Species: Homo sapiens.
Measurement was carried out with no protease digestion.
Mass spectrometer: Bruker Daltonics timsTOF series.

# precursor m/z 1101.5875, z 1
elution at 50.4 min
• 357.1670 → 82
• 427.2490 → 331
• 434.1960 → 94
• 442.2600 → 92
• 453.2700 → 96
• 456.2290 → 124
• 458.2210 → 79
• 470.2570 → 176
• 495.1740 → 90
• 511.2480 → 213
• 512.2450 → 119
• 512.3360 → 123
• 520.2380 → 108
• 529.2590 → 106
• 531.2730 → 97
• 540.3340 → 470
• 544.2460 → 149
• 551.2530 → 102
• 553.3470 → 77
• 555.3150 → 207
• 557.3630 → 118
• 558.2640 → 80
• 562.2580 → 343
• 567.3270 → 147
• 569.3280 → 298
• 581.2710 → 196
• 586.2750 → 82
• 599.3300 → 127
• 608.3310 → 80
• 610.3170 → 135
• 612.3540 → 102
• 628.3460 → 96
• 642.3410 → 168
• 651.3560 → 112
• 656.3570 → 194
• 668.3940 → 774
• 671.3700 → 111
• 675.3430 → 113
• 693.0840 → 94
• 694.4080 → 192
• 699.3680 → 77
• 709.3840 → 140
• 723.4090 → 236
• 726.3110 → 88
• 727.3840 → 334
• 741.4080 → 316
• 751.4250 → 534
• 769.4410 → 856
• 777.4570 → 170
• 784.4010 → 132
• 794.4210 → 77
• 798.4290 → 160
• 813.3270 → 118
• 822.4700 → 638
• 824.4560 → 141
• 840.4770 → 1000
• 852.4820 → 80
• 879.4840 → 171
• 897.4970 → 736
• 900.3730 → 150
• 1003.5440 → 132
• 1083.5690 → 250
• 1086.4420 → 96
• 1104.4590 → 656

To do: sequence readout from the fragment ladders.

Neutral precursor mass: 1100.580 Da, from m/z 1101.5875 at charge 1+.

Reading from the C-terminal end, the y series starts at water plus a proton (19.018):
y? 434.1960: +415.1782 = an unresolved gap
y? 562.2580: +128.0620 = Q
y? 675.3430: +113.0850 = L/I
What is left from the last y ion to MH+: 426.24 = an unresolved gap

b ions: N-terminus first, starting mass one proton (1.007):
b? 427.2490: +426.2417 = an unresolved gap
b? 540.3340: +113.0850 = L/I
b? 668.3940: +128.0600 = Q
b? 769.4410: +101.0470 = T
b? 840.4770: +71.0360 = A
b? 897.4970: +57.0200 = G
Taking water and the last b ion from MH+ leaves 186.08 = W

These singly charged ions give only part of the sequence: <426.2417>LQTAGW. Mass does not tell L from I, so L stands for either.

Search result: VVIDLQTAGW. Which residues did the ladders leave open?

426.2417 = VVID (calculated 426.248)
Peptide mass: 1100.587 Da (calculated).

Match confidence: near certain, 99%
Peak labels:
b(4): 427.2490
y(4): 434.1960
DLQT internal: 458.2210
IDLQ internal: 470.2570
a(5): 512.3360
b(5): 540.3340
y(5)-H2O: 544.2460
y(5): 562.2580
b(6): 668.3940
y(6): 675.3430
b(7)-H2O: 751.4250
b(7): 769.4410
b(8)-H2O: 822.4700
b(8): 840.4770
b(9)-H2O: 879.4840
b(9): 897.4970
p-H2O: 1083.5690